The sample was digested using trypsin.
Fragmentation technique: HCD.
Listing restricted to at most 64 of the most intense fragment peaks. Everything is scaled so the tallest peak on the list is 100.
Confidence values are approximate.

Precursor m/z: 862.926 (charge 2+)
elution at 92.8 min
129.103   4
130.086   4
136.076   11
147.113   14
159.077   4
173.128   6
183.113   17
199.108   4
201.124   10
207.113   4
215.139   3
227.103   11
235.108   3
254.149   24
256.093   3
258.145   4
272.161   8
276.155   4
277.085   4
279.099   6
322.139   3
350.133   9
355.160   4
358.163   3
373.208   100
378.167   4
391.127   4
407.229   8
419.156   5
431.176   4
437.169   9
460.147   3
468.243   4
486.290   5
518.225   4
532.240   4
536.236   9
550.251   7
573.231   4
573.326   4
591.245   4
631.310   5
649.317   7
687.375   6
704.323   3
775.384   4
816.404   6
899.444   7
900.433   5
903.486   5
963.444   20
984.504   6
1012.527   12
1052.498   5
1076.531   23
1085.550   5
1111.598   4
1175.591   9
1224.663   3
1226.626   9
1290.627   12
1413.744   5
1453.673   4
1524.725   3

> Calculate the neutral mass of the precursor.
The neutral mass is 1723.837 Da, from (m/z − 1.00728) × 2.

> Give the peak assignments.
y1 +K 147.11; y2 +E 276.16; y3 +P 373.21; y4 +I 486.29; y5 +S 573.33; y7 +EN 816.40; y8 +M(ox) 963.44; y9 +I 1076.53; y10 +V 1175.59; y11 +D 1290.63; y13 +AY 1524.73; b2 +IS 201.12; b3 +A 272.16; b5 +YD 550.25; b6 +V 649.32; y1-H2O 129.10; y1-NH3 130.09; y2-H2O 258.15; y8-CH4SO 899.44; y9-CH4SO 1012.53; y10-CH4SO 1111.60; y11-CH4SO 1226.63; b2-H2O 183.11; b3-H2O 254.15; b5-H2O 532.24; b6-H2O 631.31; a2 173.13; int(SA) 159.08; int(PE-CO) 199.11; int(AY-CO) 207.11; int(PE) 227.10; int(AY) 235.11; int(M(ox)E) 277.09; int(YD) 279.10; int(SAY) 322.14; int(AYD) 350.13; int(YDV) 378.17; int(M(ox)EN) 391.13; int(SAYD) 437.17; Imm-Y 136.08

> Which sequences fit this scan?
ISAYDVIM(ox)ENSIPEK (prob. 99%)

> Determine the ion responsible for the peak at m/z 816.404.
mz=816.404; ion=y7; description=the last 7 residues (ENSIPEK), charge 1+

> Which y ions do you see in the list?
y1, y2, y3, y4, y5, y7, y8, y9, y10, y11 and y13.